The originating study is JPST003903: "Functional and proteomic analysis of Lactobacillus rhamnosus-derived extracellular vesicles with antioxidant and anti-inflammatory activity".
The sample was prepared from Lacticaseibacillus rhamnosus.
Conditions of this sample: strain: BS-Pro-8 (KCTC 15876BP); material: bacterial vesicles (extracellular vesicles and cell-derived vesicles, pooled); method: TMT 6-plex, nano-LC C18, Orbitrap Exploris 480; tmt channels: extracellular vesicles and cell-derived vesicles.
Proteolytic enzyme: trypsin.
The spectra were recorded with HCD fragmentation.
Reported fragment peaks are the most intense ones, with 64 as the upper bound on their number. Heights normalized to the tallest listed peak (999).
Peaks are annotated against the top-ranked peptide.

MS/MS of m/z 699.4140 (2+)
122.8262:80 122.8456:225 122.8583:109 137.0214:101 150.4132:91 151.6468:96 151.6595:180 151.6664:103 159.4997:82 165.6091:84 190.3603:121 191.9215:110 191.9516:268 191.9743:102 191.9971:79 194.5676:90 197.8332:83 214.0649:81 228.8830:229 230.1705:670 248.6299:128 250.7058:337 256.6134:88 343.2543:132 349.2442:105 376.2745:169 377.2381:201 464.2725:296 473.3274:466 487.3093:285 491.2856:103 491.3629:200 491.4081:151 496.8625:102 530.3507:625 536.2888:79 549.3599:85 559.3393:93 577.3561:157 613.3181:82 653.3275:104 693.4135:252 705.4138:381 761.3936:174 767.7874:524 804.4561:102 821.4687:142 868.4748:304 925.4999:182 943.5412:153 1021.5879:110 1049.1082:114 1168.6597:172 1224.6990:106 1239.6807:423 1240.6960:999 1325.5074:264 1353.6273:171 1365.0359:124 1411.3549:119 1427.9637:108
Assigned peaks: y1 +K(+229.16) 376.2745, y2 +P 473.3274, y3 +G 530.3507, y4 +Y 693.4135, y5 +Q 821.4687, y7 +SI 1021.5879, b1 +(+229.16)-F 377.2381, b2 +S 464.2725, b3 +I 577.3561, b4 +Q 705.4138, b5 +Y 868.4748, b6 +G 925.4999, y5-NH3 804.4561, b3-H2O 559.3393, a1 349.2442, a3 549.3599, tag ion 230.1705
Interpretation: (+229.16)-FSIQYGPK(+229.16) (confident)
Calculated mass: 1396.8120 Da; Protein: Cell cycle protein GpsB (gpsB, A0A0E3CN75); Position in protein: 9-16; Observed mass: 1396.813 Da; Order not shown by the fragments: none